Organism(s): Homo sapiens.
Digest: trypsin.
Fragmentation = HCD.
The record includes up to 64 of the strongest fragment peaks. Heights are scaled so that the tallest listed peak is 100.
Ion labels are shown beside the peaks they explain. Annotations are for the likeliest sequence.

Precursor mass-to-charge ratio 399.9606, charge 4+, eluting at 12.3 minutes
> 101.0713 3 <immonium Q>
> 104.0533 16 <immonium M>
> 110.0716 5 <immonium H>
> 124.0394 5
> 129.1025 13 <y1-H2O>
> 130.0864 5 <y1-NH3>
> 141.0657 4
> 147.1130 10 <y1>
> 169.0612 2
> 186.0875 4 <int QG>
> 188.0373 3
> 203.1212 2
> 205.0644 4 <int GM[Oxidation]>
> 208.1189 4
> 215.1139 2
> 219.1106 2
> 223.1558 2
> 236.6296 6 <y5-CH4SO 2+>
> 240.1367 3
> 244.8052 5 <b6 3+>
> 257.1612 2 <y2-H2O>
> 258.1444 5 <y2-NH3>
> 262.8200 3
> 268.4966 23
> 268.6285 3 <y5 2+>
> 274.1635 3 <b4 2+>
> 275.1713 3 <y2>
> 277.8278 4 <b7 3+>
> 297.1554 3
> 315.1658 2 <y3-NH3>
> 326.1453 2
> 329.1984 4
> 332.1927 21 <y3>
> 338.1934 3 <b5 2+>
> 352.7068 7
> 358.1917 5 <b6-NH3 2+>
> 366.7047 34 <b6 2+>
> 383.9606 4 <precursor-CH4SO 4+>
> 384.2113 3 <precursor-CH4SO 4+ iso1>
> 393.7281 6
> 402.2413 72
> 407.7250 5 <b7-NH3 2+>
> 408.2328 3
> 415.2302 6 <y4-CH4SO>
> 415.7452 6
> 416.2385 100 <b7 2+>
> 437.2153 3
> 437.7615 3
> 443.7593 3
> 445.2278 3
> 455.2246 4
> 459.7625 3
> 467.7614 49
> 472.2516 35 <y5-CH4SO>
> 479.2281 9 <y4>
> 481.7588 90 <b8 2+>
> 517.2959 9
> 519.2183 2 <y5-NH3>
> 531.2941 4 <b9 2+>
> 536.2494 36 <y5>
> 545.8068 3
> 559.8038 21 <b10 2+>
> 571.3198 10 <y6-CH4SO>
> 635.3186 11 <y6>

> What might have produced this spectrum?
RPRHQGVMVGM[Oxidation]GQK
Confidence: confident, 99%
Not ruled out: none found

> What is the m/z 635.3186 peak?
The peak at m/z 635.3186 is the ion y6, which here means the last 6 residues (VGMGQK), charge 1+.

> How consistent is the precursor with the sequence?
The calculated m/z comes out at 399.9607, for an error of -0.2 ppm.